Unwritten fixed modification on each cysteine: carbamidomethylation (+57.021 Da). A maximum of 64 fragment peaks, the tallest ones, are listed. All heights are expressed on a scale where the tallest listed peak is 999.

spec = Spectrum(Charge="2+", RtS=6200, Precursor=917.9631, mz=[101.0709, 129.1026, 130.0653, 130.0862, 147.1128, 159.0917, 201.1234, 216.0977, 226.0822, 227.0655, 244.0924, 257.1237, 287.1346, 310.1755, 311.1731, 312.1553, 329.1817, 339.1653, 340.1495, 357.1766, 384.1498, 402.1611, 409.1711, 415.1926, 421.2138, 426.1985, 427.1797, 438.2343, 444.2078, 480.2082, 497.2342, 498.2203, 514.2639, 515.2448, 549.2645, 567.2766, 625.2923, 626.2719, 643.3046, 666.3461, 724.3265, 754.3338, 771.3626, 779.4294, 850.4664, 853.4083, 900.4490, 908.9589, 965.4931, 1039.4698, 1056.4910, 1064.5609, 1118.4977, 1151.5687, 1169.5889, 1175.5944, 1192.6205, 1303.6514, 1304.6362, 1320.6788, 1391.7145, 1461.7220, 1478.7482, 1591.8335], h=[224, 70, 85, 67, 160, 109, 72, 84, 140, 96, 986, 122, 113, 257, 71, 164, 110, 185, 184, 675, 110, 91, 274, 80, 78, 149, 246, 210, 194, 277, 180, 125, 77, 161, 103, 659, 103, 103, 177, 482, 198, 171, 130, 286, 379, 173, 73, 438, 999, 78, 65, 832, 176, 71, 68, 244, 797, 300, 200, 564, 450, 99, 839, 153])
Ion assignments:
- 147.1128: y1 +K
- 310.1755: y2 +Y
- 438.2343: y3 +Q
- 567.2766: y4 +E
- 666.3461: y5 +V
- 779.4294: y6 +L
- 850.4664: y7 +A
- 965.4931: y8 +D
- 1064.5609: y9 +V
- 1192.6205: y10 +Q
- 1320.6788: y11 +Q
- 1391.7145: y12 +A
- 1478.7482: y13 +S
- 1591.8335: y14 +I
- 244.0924: b2 +QD
- 357.1766: b3 +I
- 444.2078: b4 +S
- 515.2448: b5 +A
- 643.3046: b6 +Q
- 771.3626: b7 +Q
- 1056.4910: b10 +VDA
- 1169.5889: b11 +L
- 129.1026: y1-H2O
- 130.0862: y1-NH3
- 549.2645: y4-H2O
- 1175.5944: y10-NH3
- 1303.6514: y11-NH3
- 1461.7220: y13-NH3
- 226.0822: b2-H2O
- 227.0655: b2-NH3
- 339.1653: b3-H2O
- 340.1495: b3-NH3
- 426.1985: b4-H2O
- 427.1797: b4-NH3
- 497.2342: b5-H2O
- 498.2203: b5-NH3
- 625.2923: b6-H2O
- 626.2719: b6-NH3
- 754.3338: b7-NH3
- 853.4083: b8-NH3
- 1039.4698: b10-NH3
- 1151.5687: b11-H2O
- 101.0709: a1
- 216.0977: a2
- 329.1817: a3
- 908.9589: precursor-H2O(2+)
- 201.1234: int. IS
- 257.1237: int. QQ
- 287.1346: int. SAQ
- 415.1926: int. SAQQ
Ranked matches:
#1 QDISAQQVDALVEQYK	confident, 99%
PTMs: none
Theoretical neutral mass: 1833.9109 Da
Precursor error: +0.4 ppm
Backbone bonds with an ion: 14 of 15
Measured neutral mass: 1833.912 Da
Order not shown by the fragments: Q1-D2

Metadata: Proteolysis was carried out with trypsin. Setup: Orbitrap Exploris 480, HCD.